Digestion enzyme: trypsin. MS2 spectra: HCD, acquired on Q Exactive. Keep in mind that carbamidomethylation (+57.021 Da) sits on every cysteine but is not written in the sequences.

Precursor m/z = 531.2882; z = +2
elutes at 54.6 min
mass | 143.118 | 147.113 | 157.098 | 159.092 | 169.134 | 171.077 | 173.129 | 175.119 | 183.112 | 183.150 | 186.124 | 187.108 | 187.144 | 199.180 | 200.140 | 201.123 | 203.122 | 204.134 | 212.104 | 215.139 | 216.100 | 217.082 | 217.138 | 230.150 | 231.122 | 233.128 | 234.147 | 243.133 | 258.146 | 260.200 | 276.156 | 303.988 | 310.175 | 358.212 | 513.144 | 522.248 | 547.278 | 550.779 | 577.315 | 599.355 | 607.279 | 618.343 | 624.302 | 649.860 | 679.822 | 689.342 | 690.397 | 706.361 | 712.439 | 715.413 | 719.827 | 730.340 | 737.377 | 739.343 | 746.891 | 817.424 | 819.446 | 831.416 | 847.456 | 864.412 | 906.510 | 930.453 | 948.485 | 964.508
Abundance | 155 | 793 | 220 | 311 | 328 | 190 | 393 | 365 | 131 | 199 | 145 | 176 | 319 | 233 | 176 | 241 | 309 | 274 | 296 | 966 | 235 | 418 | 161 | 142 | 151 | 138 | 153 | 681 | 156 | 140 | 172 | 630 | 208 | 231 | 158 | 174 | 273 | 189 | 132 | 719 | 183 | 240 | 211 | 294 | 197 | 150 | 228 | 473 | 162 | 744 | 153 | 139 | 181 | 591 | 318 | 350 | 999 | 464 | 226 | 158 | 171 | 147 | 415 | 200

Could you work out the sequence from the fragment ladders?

Precursor: m/z 531.2882; charge: 2+; neutral mass: 1060.562 Da.

The y ions, taken from the C-terminus, build up from water plus a proton (19.018):
y1 147.113: +128.095 = K
y2 234.147: +87.034 = S
y? 577.315: +343.168 = a gap, left open
y? 706.361: +129.046 = E
y? 819.446: +113.085 = L/I
y? 948.485: +129.039 = E
From the final y ion to the whole peptide (MH+): 113.08 = L/I

These steps get as far as LELE{343.168}SK, leaving the gaps open. L = Leu or Ile.

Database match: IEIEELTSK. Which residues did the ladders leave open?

Gap 343.168 -> ELT (343.174)
Total: 1060.565 Da calculated, 1060.562 Da from the precursor.

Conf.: confident
Assigned peaks: 819.446 y7, 215.139 a2, 147.113 y1, 243.133 b2, 706.361 y6, 948.485 y8, 234.147 y2, 689.342 y6-NH3, 577.315 y5